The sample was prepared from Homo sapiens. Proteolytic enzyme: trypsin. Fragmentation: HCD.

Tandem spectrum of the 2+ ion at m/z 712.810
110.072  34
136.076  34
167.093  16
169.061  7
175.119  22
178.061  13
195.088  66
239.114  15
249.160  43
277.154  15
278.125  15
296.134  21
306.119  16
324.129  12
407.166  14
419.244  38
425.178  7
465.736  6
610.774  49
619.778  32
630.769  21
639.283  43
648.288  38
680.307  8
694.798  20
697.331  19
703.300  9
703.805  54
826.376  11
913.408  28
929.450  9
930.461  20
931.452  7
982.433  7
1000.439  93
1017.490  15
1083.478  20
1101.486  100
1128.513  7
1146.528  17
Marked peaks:
y1+	175.119
y3+	419.244
y5+	697.331
y6+	826.376
y7+	913.408
y8+	1000.439
y9+	1101.486
y10++	619.778
y11++	648.288
b3+	324.129
b4+	425.178
y5-NH3+	680.307
y8-H2O+	982.433
y9-H2O+	1083.478
y10-H2O++	610.774
y11-H2O++	639.283
b2-H2O+	169.061
b3-H2O+	306.119
b4-H2O+	407.166
a3+	296.134
parent-H2O++	703.805
GH-CO internal	167.093
GH internal	195.088
HT internal	239.114
imm(H)	110.072
imm(Y)	136.076
Best candidate: Q[Deamidated]GHTSSEYDMLR, 99%
PTMs: deamidation on Q1
Calculated monoisotopic mass: 1423.6038 Da
Explained intensity: 79%
Protein match: Transcription initiation factor TFIID subunit 7-like (TAF7L, Q5H9L4)
Precursor neutral mass: 1423.605 Da
Order not fixed by the main ion series: Y8-D9, M10-L11